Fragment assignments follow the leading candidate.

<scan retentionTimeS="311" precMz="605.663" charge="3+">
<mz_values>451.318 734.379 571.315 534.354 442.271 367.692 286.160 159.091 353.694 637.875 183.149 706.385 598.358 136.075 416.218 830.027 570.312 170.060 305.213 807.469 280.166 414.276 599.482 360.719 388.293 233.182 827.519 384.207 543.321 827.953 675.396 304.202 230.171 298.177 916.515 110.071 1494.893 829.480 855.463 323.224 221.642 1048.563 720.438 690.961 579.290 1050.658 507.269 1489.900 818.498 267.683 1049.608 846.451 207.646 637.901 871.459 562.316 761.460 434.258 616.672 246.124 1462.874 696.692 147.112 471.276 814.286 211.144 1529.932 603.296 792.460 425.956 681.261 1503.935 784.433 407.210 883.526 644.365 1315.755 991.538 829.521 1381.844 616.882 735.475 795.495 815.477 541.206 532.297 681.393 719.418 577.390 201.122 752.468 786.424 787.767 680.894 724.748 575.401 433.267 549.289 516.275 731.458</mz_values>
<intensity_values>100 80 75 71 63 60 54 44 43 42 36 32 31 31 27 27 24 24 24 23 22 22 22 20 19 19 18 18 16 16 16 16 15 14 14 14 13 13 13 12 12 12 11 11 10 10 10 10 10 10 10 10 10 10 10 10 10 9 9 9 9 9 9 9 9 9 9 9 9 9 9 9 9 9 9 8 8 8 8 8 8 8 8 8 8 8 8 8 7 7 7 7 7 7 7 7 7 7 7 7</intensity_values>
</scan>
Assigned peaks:
110.071	immonium H
136.075	immonium Y
159.091	immonium W
183.149	internal PL-28
201.122	internal LS
211.144	internal PL
221.642	b1(2+)
280.166	internal PLS-18
286.160	b2(2+)
298.177	internal PLS
305.213	intact tag
367.692	b3(2+)
384.207	y3-17(2+)
407.210	b4-18(2+)
414.276	a1
416.218	b4(2+)
442.271	b1
451.318	y1
507.269	b6-18(2+)
516.275	b6(2+)
532.297	y6-18(2+)
534.354	y2-64
543.321	a2
571.315	b2
598.358	y2
706.385	a3
720.438	y3-64
734.379	b3
784.433	y3
807.469	y4-64
871.459	y4
Putative IDs:
  (+304.21)-HEYPLSWM(+15.99)K(+304.21) [high, 99%]
Matched intensity: 54%
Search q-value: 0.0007
Protein: NAD-dependent protein deacetylase sirtuin-2 (SIRT2, Q8IXJ6)
Residues: 202-210
Protein's organism: Homo sapiens
Residues whose order the peaks leave open: none

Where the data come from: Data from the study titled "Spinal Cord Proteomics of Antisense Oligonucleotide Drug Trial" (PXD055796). The sample derives from Homo sapiens. Sample conditions: run type: fraction series; material: spinal cord tissue; extract: high-pH reversed-phase peptide fraction; fraction: 23. Protease for the digest: trypsin. The fragmentation method was HCD, and the measurements were made on Orbitrap Astral.